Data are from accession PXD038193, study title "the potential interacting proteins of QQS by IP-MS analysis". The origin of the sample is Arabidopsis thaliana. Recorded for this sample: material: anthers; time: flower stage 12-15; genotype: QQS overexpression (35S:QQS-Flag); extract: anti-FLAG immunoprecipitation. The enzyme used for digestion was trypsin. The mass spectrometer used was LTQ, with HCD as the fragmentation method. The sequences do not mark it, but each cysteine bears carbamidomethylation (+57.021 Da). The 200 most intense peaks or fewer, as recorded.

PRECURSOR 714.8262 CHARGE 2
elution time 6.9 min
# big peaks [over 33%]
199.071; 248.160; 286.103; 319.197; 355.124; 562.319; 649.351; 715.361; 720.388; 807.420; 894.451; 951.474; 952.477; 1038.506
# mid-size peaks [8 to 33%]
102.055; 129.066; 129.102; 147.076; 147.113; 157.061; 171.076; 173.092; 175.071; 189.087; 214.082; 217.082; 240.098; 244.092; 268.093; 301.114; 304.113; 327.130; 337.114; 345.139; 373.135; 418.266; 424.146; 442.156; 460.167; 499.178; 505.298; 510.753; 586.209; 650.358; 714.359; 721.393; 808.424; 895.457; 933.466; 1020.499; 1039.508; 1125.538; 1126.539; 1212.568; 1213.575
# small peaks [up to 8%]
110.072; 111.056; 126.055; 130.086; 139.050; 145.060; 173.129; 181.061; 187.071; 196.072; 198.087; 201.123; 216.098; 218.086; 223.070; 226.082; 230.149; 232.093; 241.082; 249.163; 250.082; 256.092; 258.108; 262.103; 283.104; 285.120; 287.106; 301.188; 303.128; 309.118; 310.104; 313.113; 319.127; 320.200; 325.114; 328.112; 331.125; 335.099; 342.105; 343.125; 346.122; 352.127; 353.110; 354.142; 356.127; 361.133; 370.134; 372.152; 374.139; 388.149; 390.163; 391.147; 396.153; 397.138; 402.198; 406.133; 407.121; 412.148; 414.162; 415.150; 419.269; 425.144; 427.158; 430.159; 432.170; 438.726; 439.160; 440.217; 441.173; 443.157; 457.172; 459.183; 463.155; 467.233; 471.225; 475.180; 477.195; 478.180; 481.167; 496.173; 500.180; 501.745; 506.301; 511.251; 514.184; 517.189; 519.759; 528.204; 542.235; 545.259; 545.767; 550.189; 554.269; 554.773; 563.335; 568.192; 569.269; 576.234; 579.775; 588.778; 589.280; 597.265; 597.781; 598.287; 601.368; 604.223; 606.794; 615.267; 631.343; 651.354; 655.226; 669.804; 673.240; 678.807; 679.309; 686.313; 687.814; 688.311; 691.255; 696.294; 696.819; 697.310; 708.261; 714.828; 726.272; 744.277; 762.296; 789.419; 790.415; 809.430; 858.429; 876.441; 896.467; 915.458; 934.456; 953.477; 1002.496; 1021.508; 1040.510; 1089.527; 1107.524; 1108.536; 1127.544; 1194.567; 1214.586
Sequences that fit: {"ESSSSGSSASGSVATK": "99%"}
Mods: none
Formula: C54H93N17O28
Precursor error: +0.2 ppm
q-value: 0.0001
Neutral mass: 1427.638 Da
Order not shown by the fragments: E1-S2
Fragment ions: 147.113 (y1), 248.160 (y2), 319.197 (y3), 418.266 (y4), 505.298 (y5), 562.319 (y6), 649.351 (y7), 720.388 (y8), 807.420 (y9), 894.451 (y10), 951.474 (y11), 1038.506 (y12), 519.759 (y12 2+), 1125.538 (y13), 1212.568 (y14), 606.794 (y14 2+), 217.082 (b2), 304.113 (b3), 391.147 (b4), 478.180 (b5), 129.102 (y1-H2O), 130.086 (y1-NH3), 230.149 (y2-H2O), 301.188 (y3-H2O), 631.343 (y7-H2O), 876.441 (y10-H2O), 438.726 (y10-H2O 2+), 933.466 (y11-H2O), 934.456 (y11-NH3), 467.233 (y11-H2O 2+), 1020.499 (y12-H2O), 510.753 (y12-H2O 2+), 1107.524 (y13-H2O), 554.269 (y13-H2O 2+), 1194.567 (y14-H2O), 597.781 (y14-H2O 2+), 199.071 (b2-H2O), 286.103 (b3-H2O), 373.135 (b4-H2O), 460.167 (b5-H2O), 517.189 (b6-H2O), 604.223 (b7-H2O), 691.255 (b8-H2O), 762.296 (b9-H2O), 102.055 (a1), 189.087 (a2), 714.828 (parent 2+), 145.060 (int(SG)), 147.076 (int(SS-CO)), 157.061 (int(SS-H2O)), 173.092 (int(AT)), 175.071 (int(SS)), 198.087 (int(ASG-H2O)), 214.082 (int(SSG-H2O)), 216.098 (int(ASG)), 232.093 (int(SSG)), 244.092 (int(SSS-H2O)), 262.103 (int(SSS)), 303.128 (int(GSSA)), 319.127 (int(SSSG)), 218.086 (b2 iso1), 249.163 (y2 iso1), 287.106 (b3-H2O iso1), 320.200 (y3 iso1), 374.139 (b4-H2O iso1), 419.269 (y4 iso1), 506.301 (y5 iso1), 511.251 (y12-H2O 2+ iso1), 554.773 (y13-H2O 2+ iso1), 598.287 (y14-H2O 2+ iso1), 650.358 (y7 iso1), 721.393 (y8 iso1), 808.424 (y9 iso1), 809.430 (y9 iso2), 895.457 (y10 iso1), 896.467 (y10 iso2), 952.477 (y11 iso1), 953.477 (y11 iso2), 1021.508 (y12-H2O iso1), 1039.508 (y12 iso1), 1040.510 (y12 iso2), 1108.536 (y13-H2O iso1), 1126.539 (y13 iso1), 1127.544 (y13 iso2), 1213.575 (y14 iso1), 1214.586 (y14 iso2)